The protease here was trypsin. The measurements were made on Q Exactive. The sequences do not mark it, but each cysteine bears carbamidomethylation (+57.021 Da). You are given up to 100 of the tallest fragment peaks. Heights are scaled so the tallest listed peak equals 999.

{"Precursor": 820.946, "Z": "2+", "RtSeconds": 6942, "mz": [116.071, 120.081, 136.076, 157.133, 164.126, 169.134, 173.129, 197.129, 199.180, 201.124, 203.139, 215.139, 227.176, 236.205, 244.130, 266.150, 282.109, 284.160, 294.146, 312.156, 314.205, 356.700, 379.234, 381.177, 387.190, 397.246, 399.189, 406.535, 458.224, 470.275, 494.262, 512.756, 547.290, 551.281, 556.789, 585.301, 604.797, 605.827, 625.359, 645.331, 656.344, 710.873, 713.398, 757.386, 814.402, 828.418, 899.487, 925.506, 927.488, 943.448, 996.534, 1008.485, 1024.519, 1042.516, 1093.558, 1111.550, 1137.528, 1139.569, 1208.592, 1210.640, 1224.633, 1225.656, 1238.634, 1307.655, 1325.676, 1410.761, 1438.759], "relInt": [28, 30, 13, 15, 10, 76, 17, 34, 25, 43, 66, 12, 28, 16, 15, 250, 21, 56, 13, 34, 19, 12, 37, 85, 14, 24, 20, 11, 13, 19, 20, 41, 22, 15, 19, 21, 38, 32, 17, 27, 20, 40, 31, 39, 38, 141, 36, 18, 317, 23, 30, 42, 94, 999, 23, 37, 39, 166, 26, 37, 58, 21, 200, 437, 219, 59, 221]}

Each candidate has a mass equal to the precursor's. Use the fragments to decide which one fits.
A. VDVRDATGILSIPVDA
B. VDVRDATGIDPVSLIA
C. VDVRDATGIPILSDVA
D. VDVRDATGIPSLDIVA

B
Series b and y, matched ions: 6 for A, 12 for B, 6 for C and 6 for D.

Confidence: 99%
What each peak is:
- y2, 203.139
- b4, 470.275
- b5, 585.301
- b6, 656.344
- b7, 757.386
- b8, 814.402
- b9, 927.488
- b10, 1042.516
- b11, 1139.569
- b12, 1238.634
- b13, 1325.676
- b14, 1438.759
- b8-NH3^2, 399.189
- b10-H2O, 1024.519
- b10-H2O^2, 512.756
- b13-H2O, 1307.655
- b14-H2O^2, 710.873
- a12, 1210.640
- a14, 1410.761
- int PV-CO, 169.134
- int SL-CO, 173.129
- int PV, 197.129
- int LI-CO, 199.180
- int SL, 201.124
- int LI, 227.176
- int PVS-H2O, 266.150
- int PVS, 284.160
- int DPV, 312.156
- int SLI, 314.205
- int TGID, 387.190
- int PVSL, 397.246